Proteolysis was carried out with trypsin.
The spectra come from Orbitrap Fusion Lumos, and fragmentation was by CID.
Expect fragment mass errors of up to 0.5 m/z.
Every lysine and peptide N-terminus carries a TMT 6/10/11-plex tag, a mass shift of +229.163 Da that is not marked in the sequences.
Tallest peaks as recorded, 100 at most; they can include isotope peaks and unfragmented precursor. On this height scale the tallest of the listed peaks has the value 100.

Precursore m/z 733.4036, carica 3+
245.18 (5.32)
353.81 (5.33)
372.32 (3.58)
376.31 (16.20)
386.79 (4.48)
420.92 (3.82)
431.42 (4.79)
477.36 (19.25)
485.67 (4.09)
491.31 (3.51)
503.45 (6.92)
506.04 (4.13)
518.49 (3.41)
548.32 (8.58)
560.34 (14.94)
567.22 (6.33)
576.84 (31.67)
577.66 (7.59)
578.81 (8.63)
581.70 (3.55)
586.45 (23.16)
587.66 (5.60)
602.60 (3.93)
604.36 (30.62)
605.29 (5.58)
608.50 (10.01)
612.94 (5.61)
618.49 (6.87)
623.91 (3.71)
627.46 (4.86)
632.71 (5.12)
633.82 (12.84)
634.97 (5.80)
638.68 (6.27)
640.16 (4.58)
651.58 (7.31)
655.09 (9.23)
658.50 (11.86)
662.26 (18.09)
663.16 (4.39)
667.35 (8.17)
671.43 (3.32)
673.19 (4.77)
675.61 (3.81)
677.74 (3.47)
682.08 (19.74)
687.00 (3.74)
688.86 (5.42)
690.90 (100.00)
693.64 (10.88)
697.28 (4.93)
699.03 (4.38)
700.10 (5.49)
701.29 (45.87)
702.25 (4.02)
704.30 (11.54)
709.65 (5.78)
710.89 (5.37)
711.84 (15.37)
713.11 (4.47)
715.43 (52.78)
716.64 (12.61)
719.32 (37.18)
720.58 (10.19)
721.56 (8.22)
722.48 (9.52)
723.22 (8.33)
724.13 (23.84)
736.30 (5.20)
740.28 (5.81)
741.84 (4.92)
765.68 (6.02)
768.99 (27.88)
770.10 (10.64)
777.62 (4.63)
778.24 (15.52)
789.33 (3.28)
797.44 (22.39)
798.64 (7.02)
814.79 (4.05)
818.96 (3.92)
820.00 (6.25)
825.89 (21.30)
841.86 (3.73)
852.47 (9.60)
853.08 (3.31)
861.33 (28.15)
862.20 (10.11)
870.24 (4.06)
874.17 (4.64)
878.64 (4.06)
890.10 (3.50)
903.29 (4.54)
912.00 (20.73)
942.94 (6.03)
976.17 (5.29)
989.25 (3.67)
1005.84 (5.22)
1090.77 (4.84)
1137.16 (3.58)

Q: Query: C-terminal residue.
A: Residue: lysine (K).

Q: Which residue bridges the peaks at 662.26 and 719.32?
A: The interval measures 57.06 and matches glycine (G), residue mass 57.02.

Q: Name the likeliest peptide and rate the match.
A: LHGGEPANFLDVGGGATK
ID confidence: 99%

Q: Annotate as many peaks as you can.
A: 376.31 = y1, 477.36 = y2, 548.32 = y3, 576.84 = b9^2, 633.82 = b10^2, 662.26 = y5, 663.16 = y5+i, 690.90 = b11^2, 701.29 = y6-H2O, 702.25 = y6-H2O+i, 719.32 = y6, 723.22 = b5, 768.99 = b13^2, 797.44 = b14^2, 825.89 = b15^2, 852.47 = b16-H2O^2, 861.33 = b16^2, 912.00 = b17^2

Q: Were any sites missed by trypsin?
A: None.

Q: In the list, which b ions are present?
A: b5, b9, b10, b11, b13, b14, b15, b16 and b17.

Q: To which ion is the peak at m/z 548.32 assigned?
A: Ion y3 is the peak at m/z 548.32: the last 3 residues (ATK), charge 1+.

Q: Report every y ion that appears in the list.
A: y1, y2, y3, y5 and y6.